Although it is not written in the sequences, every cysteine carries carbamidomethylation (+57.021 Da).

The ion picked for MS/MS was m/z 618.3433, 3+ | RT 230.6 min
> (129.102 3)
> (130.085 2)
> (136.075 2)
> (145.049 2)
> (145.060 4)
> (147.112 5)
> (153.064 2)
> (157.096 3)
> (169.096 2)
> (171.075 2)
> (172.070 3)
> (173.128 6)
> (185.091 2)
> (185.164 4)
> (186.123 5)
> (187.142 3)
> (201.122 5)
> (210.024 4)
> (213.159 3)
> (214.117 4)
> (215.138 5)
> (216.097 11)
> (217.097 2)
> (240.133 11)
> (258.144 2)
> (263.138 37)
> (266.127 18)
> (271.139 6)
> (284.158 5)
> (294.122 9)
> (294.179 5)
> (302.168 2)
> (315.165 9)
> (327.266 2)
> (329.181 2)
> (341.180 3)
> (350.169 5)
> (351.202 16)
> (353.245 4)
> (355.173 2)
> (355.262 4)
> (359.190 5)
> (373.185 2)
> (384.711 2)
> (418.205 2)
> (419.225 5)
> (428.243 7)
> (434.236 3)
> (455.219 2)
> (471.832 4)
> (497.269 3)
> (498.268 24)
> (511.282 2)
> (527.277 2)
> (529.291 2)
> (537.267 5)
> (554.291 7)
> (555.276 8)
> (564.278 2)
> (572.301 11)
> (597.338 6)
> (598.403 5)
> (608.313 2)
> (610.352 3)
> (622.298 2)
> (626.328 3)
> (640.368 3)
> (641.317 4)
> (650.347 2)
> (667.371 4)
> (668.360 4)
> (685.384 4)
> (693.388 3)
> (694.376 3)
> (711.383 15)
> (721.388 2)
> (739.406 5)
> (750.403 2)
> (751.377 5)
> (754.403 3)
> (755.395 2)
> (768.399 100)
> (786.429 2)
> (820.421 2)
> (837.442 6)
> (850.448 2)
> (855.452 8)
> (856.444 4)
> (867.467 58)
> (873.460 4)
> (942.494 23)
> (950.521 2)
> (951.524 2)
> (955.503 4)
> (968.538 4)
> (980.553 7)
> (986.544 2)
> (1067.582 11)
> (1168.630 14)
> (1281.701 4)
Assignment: GSITNVLTSLVGNVFGFK
Reliability: very strong
Modified residues: none
Calculated monoisotopic mass: 1852.0094 Da
Precursor mass error: -0.7 ppm
Explained intensity: 68%
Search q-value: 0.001
Specificity: one end was not made by the enzyme
Annotation:
- 129.10: y1-H2O
- 130.09: y1-NH3
- 145.06: b2
- 147.11: y1
- 157.10: int(VG)
- 172.07: int(GN)
- 173.13: int(SI-CO)
- 185.16: int(VL-CO)
- 186.12: int(NV-CO)
- 187.14: int(IT-CO)
- 201.12: int(SI)
- 213.16: int(VL)
- 214.12: int(NV)
- 215.14: int(IT)
- 216.10: int(TN)
- 240.13: b3-H2O
- 258.14: b3
- 271.14: int(VGN)
- 284.16: int(SIT-H2O)
- 294.18: y2
- 302.17: int(SIT)
- 315.17: int(TNV)
- 329.18: int(ITN)
- 341.18: b4-H2O
- 351.20: y3
- 359.19: b4
- 418.21: int(GNVF)
- 434.24: y8 2+
- 455.22: b5-H2O
- 498.27: y4
- 554.29: b6-H2O
- 555.28: b6-NH3
- 572.30: b6
- 597.34: y5
- 667.37: b7-H2O
- 668.36: b7-NH3
- 685.38: b7
- 711.38: y6
- 739.41: y14-NH3 2+
- 751.38: y7-NH3
- 768.40: y7
- 786.43: b8
- 850.45: y8-NH3
- 855.45: b9-H2O
- 856.44: b9-NH3
- 867.47: y8
- 873.46: b9
- 968.54: b10-H2O
- 980.55: y9
- 986.54: b10
- 1067.58: y10
- 1168.63: y11
- 1281.70: y12

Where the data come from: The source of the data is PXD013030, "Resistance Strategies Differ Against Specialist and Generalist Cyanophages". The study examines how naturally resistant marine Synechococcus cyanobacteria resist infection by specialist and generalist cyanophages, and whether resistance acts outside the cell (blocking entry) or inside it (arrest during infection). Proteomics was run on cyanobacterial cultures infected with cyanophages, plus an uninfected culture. Recorded for this sample: organism: Synechococcus; treatment: cyanophage infection. Enzyme used for proteolysis: trypsin. Note that the data were acquired on Q Exactive with HCD fragmentation.